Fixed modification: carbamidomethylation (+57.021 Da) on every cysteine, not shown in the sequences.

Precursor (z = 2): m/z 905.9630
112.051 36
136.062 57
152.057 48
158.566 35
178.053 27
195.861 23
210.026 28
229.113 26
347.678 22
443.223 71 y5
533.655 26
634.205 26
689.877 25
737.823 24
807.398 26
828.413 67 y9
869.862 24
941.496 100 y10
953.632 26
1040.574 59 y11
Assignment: GLEAGDEVVIGEAKPGAAQ (0.60) or other (0.40)
Neutral mass: 1809.911 Da

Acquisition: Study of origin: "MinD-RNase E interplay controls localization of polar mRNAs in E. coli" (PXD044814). Sample: Escherichia coli. Recorded for this sample: strain: chi1488 (minicell-producing); material: minicells (cell poles); extract: anti-GFP pull-down of MS2-GFP-bound RNA, on-bead tryptic digest. The protein sample was treated with trypsin for digestion. MS instrument: Q Exactive Plus. Fragment m/z values are singly charged equivalents where a charge could be assigned, and as recorded otherwise.